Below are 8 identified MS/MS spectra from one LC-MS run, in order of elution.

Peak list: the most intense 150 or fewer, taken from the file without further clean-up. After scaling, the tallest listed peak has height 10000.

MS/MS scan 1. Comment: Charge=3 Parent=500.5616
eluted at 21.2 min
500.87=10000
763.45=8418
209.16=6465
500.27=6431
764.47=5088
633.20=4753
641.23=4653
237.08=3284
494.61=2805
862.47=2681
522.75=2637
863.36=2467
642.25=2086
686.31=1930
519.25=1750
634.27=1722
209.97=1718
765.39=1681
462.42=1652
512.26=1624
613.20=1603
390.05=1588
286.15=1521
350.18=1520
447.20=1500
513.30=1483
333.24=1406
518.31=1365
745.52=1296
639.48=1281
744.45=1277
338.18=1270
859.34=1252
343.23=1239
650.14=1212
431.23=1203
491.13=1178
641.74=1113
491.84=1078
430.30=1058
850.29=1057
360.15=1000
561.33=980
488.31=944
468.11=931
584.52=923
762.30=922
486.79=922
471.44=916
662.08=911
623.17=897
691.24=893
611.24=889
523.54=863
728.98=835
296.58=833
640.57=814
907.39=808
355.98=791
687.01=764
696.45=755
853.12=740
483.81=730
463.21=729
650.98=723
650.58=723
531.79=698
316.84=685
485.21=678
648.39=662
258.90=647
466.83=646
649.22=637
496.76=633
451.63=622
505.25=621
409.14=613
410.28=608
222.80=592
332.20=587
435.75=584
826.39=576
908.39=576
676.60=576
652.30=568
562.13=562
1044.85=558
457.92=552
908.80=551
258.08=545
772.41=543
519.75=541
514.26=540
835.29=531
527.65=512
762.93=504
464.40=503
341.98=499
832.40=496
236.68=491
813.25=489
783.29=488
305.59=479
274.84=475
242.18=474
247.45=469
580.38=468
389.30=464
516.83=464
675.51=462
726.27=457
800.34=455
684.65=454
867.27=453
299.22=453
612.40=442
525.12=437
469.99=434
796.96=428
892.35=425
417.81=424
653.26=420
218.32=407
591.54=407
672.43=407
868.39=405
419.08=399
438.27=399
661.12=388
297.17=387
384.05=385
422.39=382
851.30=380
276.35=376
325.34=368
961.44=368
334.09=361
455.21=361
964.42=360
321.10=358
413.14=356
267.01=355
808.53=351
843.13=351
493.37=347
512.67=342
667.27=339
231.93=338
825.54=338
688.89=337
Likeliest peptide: REPEEPEDASQGR 0.99
Modifications: none; Observed mass: 1498.663 Da; Residues the ladder does not order: R1-E2, P3-E4, Q11-R13
Fragment assignments: 360.15 (y3); 447.20 (y4); 633.20 (y6); 762.30 (y7); 859.34 (y8); 430.30 (y8++); 286.15 (b2); 512.26 (b4); 641.23 (b5); 867.27 (b7); 491.84 (b8++); 518.31 (y5 or b9-H2O++); 634.27 (y6 M+1)

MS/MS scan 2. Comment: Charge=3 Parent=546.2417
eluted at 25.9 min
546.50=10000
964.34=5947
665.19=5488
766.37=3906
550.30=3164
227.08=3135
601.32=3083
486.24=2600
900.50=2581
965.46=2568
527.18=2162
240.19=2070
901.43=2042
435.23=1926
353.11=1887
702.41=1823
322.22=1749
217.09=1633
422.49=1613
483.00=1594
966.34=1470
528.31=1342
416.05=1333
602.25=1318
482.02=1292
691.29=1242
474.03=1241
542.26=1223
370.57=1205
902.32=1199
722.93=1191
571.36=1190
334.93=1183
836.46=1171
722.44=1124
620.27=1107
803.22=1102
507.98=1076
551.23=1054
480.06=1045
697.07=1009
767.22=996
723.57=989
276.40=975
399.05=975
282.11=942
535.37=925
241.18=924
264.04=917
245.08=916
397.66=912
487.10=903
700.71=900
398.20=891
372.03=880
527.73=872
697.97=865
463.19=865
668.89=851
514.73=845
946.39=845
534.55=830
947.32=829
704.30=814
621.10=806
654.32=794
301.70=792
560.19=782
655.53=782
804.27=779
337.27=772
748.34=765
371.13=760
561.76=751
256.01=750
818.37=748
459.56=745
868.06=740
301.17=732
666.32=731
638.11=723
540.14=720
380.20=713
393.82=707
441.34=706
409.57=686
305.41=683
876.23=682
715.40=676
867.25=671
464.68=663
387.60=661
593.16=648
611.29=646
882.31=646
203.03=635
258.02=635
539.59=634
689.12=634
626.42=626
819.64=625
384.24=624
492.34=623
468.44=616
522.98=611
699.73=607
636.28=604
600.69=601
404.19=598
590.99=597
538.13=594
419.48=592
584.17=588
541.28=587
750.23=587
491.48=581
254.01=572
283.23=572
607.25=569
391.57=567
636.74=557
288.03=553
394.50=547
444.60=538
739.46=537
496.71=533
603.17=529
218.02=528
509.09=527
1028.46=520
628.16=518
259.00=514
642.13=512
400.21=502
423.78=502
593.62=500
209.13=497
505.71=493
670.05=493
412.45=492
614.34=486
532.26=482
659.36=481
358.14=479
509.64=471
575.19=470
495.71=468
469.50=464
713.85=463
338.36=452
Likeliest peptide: EDGNEKPTTDDLM(ox)R 0.99
Modifications: oxidation on M13; Observed mass: 1635.703 Da; Residues the ladder does not order: E1-D2, G3-N4, E5-K6, P7-T8, M13-R14
Fragment assignments: 322.22 (y2); 435.23 (y3); 550.30 (y4); 665.19 (y5); 766.37 (y6); 964.34 (y8); 611.29 (y10++); 245.08 (b2); 416.05 (b4); 227.08 (b2-H2O); 527.18 (b5-H2O); 551.23 (y4 M+1); 666.32 (y5 M+1); 767.22 (y6 M+1); 965.46 (y8 M+1)

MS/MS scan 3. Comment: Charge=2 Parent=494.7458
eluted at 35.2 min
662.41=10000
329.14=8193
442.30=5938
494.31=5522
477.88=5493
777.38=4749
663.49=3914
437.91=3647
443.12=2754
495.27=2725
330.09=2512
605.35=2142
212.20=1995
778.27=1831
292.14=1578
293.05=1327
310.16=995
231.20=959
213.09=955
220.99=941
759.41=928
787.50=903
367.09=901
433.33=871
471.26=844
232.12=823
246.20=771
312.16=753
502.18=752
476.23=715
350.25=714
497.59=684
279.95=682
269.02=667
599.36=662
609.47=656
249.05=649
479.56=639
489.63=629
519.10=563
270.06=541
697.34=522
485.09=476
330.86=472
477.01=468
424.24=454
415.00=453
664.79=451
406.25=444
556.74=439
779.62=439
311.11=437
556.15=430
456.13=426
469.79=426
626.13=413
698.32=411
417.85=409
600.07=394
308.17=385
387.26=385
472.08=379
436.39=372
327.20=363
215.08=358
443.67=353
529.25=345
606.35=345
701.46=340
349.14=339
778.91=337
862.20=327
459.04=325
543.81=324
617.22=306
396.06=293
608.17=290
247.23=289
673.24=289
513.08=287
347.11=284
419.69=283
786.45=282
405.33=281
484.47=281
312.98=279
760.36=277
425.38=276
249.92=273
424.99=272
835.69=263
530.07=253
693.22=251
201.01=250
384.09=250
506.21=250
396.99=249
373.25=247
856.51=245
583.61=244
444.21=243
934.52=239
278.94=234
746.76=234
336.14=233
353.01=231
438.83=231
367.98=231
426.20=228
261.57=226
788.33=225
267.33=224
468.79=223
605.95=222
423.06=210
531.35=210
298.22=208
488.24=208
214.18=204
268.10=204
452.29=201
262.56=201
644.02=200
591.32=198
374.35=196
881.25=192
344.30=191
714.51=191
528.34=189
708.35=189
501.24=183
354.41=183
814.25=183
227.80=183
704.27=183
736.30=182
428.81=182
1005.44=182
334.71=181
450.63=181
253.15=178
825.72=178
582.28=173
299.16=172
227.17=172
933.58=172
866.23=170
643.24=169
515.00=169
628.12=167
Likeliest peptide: NPDGYLPGR 0.99
Modifications: none; Observed mass: 987.477 Da; Residues the ladder does not order: G8-R9
Fragment assignments: 232.12 (y2); 329.14 (y3); 442.30 (y4); 605.35 (y5); 662.41 (y6); 777.38 (y7); 437.91 (y8++); 212.20 (b2); 327.20 (b3); 384.09 (b4); 215.08 (y2-NH3); 312.16 (y3-NH3); 759.41 (y7-H2O); 310.16 (b3-NH3); 367.09 (b4-NH3); 529.25 (b5-H2O); 367.98 (b4-NH3 M+1); 663.49 (y6 M+1); 778.27 (y7 M+1)

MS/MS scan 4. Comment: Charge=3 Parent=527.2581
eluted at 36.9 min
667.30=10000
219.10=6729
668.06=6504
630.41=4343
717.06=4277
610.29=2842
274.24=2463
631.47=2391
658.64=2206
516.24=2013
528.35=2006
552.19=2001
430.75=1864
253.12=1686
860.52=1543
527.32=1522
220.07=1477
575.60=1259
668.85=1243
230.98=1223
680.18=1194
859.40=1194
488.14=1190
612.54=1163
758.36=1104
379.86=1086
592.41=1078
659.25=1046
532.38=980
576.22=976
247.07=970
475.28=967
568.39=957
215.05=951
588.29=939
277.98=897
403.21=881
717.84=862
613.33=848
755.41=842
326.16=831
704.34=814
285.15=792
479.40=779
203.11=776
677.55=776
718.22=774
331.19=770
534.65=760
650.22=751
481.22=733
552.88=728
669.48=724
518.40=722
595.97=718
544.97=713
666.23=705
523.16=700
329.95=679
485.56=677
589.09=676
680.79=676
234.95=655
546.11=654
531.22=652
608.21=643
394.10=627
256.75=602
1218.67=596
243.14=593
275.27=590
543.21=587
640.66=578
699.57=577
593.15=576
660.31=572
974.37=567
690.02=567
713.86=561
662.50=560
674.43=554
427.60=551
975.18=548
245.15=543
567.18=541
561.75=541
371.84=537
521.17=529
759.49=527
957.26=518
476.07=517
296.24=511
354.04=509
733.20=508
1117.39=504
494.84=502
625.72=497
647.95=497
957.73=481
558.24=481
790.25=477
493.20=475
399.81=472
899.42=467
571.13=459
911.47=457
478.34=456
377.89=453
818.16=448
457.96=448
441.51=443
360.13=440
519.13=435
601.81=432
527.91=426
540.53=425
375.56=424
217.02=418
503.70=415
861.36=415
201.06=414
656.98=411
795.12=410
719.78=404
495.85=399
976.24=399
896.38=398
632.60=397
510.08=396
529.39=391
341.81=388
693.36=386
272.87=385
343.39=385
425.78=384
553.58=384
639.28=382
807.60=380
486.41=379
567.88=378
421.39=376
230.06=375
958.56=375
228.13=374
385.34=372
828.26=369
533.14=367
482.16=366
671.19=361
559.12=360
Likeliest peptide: FVDDEDTKNIEVR 0.99
Modifications: none; Observed mass: 1578.752 Da; Residues the ladder does not order: V12-R13
Fragment assignments: 274.24 (y2); 403.21 (y3); 516.24 (y4); 630.41 (y5); 758.36 (y6); 379.86 (y6++); 859.40 (y7); 430.75 (y7++); 974.37 (y8); 488.14 (y8++); 552.19 (y9++); 610.29 (y10++); 667.30 (y11++); 717.06 (y12++); 247.07 (b2); 219.10 (a2); 631.47 (y5 M+1); 759.49 (y6 M+1)

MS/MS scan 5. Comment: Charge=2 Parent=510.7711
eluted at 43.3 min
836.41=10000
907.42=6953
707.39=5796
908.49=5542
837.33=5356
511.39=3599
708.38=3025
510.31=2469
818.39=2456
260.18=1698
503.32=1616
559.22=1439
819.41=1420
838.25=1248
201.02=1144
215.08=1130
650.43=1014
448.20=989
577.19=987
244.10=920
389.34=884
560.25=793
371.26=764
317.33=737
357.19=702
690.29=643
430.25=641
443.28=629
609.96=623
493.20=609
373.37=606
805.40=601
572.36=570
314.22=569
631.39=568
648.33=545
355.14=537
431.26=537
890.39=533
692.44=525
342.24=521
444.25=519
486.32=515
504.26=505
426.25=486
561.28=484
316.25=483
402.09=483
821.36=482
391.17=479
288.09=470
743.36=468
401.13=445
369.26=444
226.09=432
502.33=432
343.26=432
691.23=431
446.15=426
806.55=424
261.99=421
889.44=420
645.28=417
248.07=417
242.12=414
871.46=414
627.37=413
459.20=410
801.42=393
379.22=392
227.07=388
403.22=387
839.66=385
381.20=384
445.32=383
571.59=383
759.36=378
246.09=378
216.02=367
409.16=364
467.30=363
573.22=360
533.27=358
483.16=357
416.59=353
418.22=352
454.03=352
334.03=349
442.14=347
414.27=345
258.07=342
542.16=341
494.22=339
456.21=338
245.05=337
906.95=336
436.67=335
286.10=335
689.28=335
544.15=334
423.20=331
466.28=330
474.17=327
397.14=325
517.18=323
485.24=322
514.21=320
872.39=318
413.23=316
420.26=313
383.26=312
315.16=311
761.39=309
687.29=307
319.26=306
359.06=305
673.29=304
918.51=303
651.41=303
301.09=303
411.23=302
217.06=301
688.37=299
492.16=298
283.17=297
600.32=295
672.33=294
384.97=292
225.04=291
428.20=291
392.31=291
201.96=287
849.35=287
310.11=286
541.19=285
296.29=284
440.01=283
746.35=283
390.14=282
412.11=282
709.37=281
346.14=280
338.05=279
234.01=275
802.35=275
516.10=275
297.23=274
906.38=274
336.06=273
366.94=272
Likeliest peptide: LAEGFNELK 0.99
Modifications: none; Observed mass: 1019.528 Da; Residues the ladder does not order: L8-K9
Fragment assignments: 260.18 (y2); 389.34 (y3); 503.32 (y4); 650.43 (y5); 707.39 (y6); 836.41 (y7); 907.42 (y8); 314.22 (b3); 761.39 (b7); 818.39 (y7-H2O); 743.36 (b7-H2O); 504.26 (y4 M+1); 651.41 (y5 M+1); 708.38 (y6 M+1); 837.33 (y7 M+1)

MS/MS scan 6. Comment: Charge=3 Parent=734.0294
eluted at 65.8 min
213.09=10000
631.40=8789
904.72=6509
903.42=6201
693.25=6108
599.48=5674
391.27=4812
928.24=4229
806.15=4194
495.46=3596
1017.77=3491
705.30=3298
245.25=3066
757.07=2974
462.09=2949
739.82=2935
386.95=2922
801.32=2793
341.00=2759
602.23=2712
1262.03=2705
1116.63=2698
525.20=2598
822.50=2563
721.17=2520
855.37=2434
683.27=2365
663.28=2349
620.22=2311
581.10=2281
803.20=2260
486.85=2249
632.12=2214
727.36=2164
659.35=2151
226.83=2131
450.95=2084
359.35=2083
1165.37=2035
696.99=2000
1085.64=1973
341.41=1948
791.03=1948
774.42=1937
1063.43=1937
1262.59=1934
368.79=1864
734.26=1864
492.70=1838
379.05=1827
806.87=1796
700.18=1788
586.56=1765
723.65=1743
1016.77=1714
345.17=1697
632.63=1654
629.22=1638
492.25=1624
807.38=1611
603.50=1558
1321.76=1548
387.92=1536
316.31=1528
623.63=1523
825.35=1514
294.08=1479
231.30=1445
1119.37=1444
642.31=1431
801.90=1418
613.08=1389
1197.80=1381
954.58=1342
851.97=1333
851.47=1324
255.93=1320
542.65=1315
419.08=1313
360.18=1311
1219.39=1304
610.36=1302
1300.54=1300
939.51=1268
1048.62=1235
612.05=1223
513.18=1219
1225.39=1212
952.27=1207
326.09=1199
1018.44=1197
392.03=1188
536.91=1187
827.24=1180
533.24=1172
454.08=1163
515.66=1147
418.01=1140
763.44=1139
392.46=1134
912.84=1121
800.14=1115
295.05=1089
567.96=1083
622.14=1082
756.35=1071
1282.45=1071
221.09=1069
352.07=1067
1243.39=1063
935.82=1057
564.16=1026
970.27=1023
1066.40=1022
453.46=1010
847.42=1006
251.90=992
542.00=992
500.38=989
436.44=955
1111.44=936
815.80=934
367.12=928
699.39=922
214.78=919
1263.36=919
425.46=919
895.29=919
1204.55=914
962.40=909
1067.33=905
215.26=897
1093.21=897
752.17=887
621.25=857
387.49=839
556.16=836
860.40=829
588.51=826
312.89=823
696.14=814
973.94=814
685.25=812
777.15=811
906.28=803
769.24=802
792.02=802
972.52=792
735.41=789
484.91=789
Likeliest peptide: LVISGEPENPM(ox)NPWGATPFK 0.99
Modifications: oxidation on M11; Observed mass: 2199.066 Da; Residues the ladder does not order: L1-V2, I3-E6, P7-E8, P10-M11, G15-A16, F19-K20
Fragment assignments: 294.08 (y2); 391.27 (y3); 492.25 (y4); 806.15 (y7); 903.42 (y8); 1017.77 (y9); 631.40 (y11++); 213.09 (b2); 599.48 (b6); 825.35 (b8); 939.51 (b9); 791.03 (b14++)

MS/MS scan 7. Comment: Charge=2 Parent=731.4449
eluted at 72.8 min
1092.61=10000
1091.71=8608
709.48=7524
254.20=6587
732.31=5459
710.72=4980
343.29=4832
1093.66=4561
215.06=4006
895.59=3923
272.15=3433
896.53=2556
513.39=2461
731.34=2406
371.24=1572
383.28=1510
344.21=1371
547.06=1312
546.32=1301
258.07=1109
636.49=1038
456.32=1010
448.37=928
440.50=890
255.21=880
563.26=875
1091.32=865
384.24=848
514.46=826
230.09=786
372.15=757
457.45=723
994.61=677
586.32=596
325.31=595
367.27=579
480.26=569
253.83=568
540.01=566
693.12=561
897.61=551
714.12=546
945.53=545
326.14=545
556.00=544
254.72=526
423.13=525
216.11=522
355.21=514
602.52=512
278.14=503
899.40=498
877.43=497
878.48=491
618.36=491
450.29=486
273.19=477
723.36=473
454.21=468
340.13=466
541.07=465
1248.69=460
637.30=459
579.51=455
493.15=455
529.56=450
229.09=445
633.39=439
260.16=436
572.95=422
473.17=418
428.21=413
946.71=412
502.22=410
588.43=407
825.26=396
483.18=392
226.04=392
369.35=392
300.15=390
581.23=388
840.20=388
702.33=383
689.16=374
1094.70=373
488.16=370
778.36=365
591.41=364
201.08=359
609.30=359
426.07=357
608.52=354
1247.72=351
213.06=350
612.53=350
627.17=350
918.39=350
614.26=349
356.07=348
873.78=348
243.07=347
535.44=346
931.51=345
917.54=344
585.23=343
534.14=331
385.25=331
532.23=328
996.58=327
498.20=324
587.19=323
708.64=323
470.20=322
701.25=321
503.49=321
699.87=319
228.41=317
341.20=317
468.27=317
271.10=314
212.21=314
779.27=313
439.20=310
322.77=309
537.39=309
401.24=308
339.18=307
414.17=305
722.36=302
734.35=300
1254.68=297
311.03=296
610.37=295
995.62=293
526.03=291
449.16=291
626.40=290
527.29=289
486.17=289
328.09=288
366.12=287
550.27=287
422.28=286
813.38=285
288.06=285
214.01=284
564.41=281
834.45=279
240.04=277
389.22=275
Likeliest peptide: ITGVPVWPVGPVLK 0.99
Modifications: none; Observed mass: 1460.875 Da; Residues the ladder does not order: I1-T2, P8-V9, P11-V12, L13-K14
Fragment assignments: 260.16 (y2); 456.32 (y4); 513.39 (y5); 709.48 (y7); 895.59 (y8); 448.37 (y8++); 994.61 (y9); 1091.71 (y10); 546.32 (y10++); 1247.72 (y12); 215.06 (b2); 272.15 (b3); 371.24 (b4); 468.27 (b5); 254.20 (b3-H2O); 450.29 (b5-H2O); 931.51 (b9-H2O); 343.29 (a4); 514.46 (y5 M+1); 896.53 (y8 M+1); 995.62 (y9 M+1)

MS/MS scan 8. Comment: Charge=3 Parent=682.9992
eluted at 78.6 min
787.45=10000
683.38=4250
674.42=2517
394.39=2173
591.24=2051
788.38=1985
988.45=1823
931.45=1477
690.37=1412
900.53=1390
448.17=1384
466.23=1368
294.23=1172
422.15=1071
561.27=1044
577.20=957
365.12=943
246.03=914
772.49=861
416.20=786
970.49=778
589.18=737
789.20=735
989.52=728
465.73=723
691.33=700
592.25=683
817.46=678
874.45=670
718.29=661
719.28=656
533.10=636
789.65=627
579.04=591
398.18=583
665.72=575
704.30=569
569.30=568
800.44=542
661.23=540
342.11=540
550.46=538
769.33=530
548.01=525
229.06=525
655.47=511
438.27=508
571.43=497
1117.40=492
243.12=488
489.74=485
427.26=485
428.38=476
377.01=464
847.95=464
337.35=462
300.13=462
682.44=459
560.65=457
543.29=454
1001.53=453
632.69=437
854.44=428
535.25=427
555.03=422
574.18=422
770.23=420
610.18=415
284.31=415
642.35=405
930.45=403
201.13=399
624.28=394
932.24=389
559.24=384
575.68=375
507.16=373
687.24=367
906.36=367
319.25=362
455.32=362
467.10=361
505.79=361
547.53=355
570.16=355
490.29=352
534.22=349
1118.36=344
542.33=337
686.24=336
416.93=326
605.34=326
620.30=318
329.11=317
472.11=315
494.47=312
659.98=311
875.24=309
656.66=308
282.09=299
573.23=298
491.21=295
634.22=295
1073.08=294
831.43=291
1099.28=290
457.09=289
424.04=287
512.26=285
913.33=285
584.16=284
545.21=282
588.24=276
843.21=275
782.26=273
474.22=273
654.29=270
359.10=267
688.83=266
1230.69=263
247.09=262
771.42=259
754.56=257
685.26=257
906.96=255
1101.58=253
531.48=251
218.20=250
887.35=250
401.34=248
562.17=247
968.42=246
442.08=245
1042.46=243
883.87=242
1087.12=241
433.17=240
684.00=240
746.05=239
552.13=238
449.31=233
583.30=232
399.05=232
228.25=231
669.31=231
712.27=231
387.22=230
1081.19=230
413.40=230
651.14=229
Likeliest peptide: MNMLDLVLEGGSPVGTDNGK 0.99
Modifications: none; Observed mass: 2045.976 Da; Residues the ladder does not order: M1-N2, M3-L4, D5-L6, G15-T16, D17-K20
Fragment assignments: 433.17 (y4); 591.24 (y6); 690.37 (y7); 787.45 (y8); 394.39 (y8++); 874.45 (y9); 931.45 (y10); 466.23 (y10++); 988.45 (y11); 1230.69 (y13); 246.03 (b2); 490.29 (b4); 718.29 (b6); 817.46 (b7); 930.45 (b8); 577.20 (a5); 592.25 (y6 M+1); 691.33 (y7 M+1); 788.38 (y8 M+1); 989.52 (y11 M+1)

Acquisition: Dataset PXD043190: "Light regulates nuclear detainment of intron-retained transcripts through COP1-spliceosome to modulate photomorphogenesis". Source species: Arabidopsis thaliana. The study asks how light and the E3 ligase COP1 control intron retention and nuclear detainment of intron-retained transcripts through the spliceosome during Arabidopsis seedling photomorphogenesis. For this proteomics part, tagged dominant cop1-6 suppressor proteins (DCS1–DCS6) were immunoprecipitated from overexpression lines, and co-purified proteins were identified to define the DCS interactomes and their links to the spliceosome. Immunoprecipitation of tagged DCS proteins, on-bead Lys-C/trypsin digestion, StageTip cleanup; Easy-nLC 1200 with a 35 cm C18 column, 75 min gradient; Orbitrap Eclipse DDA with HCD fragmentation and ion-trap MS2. The sample: genotype: DCS5 overexpression (YFP tag); treatment: immunoprecipitation bait DCS5 (YFP tag). Digestion protease: trypsin. Spectra were acquired by HCD fragmentation. Fragments were measured at unit resolution, so match them within 0.5 m/z.